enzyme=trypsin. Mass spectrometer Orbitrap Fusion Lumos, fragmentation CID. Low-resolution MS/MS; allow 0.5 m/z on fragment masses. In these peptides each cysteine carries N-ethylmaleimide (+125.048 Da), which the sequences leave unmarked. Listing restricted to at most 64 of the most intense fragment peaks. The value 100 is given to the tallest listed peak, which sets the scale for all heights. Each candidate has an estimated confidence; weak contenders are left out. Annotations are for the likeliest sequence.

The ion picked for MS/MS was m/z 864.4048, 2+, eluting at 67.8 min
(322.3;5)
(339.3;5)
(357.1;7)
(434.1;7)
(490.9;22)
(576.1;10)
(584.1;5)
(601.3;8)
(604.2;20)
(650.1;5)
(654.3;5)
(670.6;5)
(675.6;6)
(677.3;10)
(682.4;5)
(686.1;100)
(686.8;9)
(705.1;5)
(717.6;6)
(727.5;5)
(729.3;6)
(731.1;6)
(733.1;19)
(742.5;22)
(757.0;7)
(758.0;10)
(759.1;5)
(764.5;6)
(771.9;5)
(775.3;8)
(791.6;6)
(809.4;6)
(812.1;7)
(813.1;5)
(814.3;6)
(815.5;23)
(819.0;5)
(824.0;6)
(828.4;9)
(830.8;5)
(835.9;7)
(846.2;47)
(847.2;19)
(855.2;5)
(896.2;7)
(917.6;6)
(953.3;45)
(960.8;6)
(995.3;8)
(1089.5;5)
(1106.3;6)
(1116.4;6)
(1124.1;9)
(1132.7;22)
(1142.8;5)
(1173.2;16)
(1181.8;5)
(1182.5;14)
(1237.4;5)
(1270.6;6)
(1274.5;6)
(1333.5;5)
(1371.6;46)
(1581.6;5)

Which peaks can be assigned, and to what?
y4	434.1
y5 +G	490.9
y6 +L	604.2
y7 +E	733.1
y8 +Y	896.2
y9 +G	953.3
y10 +Y	1116.4
y11 +G	1173.2
y12 +T	1274.5
y13 +P	1371.6
y13++	686.1
y14++ +L	742.5
b3 +ENL	357.1
b7	775.3
b9 +GY	995.3
b10 +E	1124.1
b11 +L	1237.4
y13-H2O++	677.3
y15-NH3	1581.6
b7-H2O	757.0
b7-NH3	758.0
b8-H2O	814.3
b10-H2O	1106.3
b13-H2O	1333.5
a6	584.1
precursor-H2O++	855.2
b7-NH3 iso1	759.1

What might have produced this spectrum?
#1 ENLPTGYGYELGGMAR: 0.99

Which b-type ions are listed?
b3, b7, b9, b10 and b11.

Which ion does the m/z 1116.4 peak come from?
m/z 1116.4 is labelled y10, which refers to the last 10 residues (YGYELGGMAR), charge 1+.

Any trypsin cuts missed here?
None.